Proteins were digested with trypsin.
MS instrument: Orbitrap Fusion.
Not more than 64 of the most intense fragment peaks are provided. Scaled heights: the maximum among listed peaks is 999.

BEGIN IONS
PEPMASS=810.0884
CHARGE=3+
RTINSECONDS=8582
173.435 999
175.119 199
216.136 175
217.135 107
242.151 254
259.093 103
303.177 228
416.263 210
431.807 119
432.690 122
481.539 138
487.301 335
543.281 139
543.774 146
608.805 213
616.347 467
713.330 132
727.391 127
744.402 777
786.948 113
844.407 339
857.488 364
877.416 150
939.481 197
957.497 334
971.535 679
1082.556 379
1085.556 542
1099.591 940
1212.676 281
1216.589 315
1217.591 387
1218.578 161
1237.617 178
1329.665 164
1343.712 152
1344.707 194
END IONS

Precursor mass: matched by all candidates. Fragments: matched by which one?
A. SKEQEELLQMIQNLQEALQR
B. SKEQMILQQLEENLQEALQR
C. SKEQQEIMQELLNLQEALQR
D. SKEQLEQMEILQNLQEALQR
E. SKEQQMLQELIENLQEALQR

Answer: A
b and y ions matched in the spectrum: 19 for A, 10 for B, 9 for C, 14 for D and 9 for E.

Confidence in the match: 0.99
Annotated peaks: 175.119 y1 | 216.136 b2 | 242.151 internal-LQ | 259.093 internal-EE | 303.177 y2 | 416.263 y3 | 487.301 y4 | 543.281 b9++ | 543.774 b9++ iso1 | 608.805 b10++ | 616.347 y5 | 744.402 y6 | 844.407 b7 | 857.488 y7 | 939.481 b8-H2O | 957.497 b8 | 971.535 y8 | 1082.556 y9-NH3 | 1085.556 b9 | 1099.591 y9 | 1212.676 y10 | 1216.589 b10 | 1217.591 b10 iso1 | 1218.578 b10 iso2 | 1329.665 b11 | 1343.712 y11 | 1344.707 y11 iso1